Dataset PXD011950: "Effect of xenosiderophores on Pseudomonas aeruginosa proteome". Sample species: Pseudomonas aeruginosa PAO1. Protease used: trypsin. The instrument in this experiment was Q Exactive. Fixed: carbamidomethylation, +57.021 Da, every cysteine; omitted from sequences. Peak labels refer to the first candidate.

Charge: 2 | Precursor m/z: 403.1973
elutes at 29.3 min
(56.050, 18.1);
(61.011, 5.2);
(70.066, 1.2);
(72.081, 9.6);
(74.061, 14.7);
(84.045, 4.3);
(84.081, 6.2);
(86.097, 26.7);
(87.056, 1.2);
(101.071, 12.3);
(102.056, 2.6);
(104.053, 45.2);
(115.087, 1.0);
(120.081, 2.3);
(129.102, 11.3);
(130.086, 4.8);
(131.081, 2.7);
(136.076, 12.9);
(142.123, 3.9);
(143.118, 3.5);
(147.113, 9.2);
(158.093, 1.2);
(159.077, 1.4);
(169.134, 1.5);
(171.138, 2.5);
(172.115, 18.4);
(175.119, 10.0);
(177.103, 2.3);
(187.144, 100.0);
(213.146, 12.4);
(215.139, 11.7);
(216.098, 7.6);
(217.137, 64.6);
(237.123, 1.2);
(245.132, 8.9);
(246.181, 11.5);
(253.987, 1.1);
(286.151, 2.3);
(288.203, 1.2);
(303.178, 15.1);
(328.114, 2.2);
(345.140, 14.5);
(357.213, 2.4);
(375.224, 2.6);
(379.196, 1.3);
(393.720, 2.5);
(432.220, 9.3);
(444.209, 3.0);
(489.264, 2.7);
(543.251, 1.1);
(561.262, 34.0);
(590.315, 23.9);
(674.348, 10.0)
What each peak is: y1 +R at 175.12 | y4 +AGE at 432.22 | y5 +E at 561.26 | y6 +L at 674.35 | b2 +ML at 245.13 | y1-NH3 at 158.09 | y2-H2O at 286.15 | y5-H2O at 543.25 | a2 at 217.14 | imm(E-H2O) at 84.05 | imm(L/I) at 86.10 | imm(E) at 102.06 | imm(M) at 104.05
Interpretation: MLEAGER
Chance of being right: 90%
Intensity explained: 38% | Backbone bonds with an ion: 4 of 6 | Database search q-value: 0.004 | Measured neutral mass: 804.380 Da | Order not shown by the fragments: A4-E6